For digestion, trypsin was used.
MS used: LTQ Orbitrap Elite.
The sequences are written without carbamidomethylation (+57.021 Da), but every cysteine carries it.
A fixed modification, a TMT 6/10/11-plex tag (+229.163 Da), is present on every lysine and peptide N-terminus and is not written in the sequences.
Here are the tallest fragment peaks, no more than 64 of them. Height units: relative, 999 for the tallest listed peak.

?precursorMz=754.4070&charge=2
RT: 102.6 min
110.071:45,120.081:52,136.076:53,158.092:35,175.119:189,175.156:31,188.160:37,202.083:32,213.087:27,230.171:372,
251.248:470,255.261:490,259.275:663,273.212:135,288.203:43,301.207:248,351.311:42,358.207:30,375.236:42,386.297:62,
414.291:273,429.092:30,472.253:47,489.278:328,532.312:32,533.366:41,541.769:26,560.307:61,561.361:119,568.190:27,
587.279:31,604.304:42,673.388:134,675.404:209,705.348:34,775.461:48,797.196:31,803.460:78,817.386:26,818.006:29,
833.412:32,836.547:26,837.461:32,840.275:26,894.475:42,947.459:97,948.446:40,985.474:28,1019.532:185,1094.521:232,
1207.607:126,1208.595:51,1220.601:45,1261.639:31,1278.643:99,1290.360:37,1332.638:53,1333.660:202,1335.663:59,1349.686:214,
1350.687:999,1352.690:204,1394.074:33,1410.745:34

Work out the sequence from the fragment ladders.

Precursor m/z = 754.4070, charge = 2+, neutral mass = 1506.799 Da.

The y ions, taken from the C-terminus, build up from water plus a proton (19.018):
y1 175.119: +156.101 = R
y2 288.203: +113.084 = L/I
y3 375.236: +87.033 = S
y4 489.278: +114.042 = N
y5 604.304: +115.026 = D
y6 705.348: +101.044 = T
y7 833.412: +128.064 = Q
y8 947.459: +114.047 = N
y9 1094.521: +147.062 = F
y10 1207.607: +113.086 = L/I
MH+ - last y ion: 300.20 = A with the terminal +229.16

In the b series, reading runs from the N-terminus and begins at a proton (1.007):
b1 301.207: +300.200 = A with the terminal +229.16
b2 414.291: +113.084 = L/I
b3 561.361: +147.070 = F
b4 675.404: +114.043 = N
b5 803.460: +128.056 = Q
b7 1019.532: +216.072 = a gap that may be D + T, or E + S (this step gives no order)
b9 1220.601: +201.069 = a gap that may be N + S (this step gives no order)
MH+ minus water minus the last b ion: 269.20 = a gap that may be L/I + R (this step gives no order)

The matched peptide is ALFNQTDNSIR, calculated mass 1506.799 Da. These steps cannot tell L from I.

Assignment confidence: secure
Peak assignments: [(120.08, "F immonium"), (158.09, "y1-17"), (175.12, "y1"), (230.17, "whole tag"), (273.21, "a1"), (288.20, "y2"), (301.21, "b1"), (358.21, "y3-17"), (375.24, "y3"), (386.30, "a2"), (414.29, "b2"), (472.25, "y4-17"), (489.28, "y4"), (533.37, "a3"), (561.36, "b3"), (587.28, "y5-17"), (604.30, "y5"), (675.40, "b4"), (705.35, "y6"), (775.46, "a5"), (803.46, "b5"), (833.41, "y7"), (947.46, "y8"), (1019.53, "b7"), (1094.52, "y9"), (1207.61, "y10"), (1220.60, "b9")]